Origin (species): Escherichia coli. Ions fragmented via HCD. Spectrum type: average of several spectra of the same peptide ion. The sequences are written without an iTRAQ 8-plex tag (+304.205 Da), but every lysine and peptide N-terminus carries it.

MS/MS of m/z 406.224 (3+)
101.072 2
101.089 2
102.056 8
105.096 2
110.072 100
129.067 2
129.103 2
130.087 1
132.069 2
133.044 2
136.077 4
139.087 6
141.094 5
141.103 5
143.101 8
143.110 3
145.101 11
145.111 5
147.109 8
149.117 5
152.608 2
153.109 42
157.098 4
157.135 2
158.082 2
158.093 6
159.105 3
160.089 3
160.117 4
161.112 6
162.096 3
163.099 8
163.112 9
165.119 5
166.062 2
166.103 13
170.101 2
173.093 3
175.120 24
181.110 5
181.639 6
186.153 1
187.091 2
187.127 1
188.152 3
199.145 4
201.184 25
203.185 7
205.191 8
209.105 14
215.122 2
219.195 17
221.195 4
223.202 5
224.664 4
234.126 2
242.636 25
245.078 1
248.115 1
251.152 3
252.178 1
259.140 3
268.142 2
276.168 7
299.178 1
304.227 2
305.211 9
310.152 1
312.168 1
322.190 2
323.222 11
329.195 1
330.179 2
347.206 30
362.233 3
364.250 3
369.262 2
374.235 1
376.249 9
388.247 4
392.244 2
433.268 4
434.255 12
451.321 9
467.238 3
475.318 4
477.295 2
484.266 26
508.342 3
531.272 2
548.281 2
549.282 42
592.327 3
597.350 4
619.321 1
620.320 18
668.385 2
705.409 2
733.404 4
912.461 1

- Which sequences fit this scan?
  EDALHATR
Assignment confidence: 99%

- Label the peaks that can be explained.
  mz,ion
102.056,immonium E
110.072,immonium H
145.101,AT-CO internal
158.093,y1-NH3
173.093,AT internal
175.120,y1
181.110,HA-CO internal
209.105,HA internal
234.126,y4-NH3++
242.636,y4++
251.152,LH internal
259.140,y2-NH3
276.168,y2
299.178,y5++
305.211,cleaved tag
310.152,HAT internal
322.190,ALH internal
329.195,y3-H2O
330.179,y3-NH3
347.206,y3
434.255,b1
467.238,y4-NH3
484.266,y4
531.272,b2-H2O
549.282,b2
592.327,a3
597.350,y5
620.320,b3
668.385,y6
705.409,a4
733.404,b4

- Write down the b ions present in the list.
  b1, b2, b3 and b4.

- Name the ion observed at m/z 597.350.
  That peak, m/z 597.350, is y5: the last 5 residues (LHATR), charge 1+.

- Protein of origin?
  Chaperonin GroEL (groEL, P0A6F5), residues 397 to 404.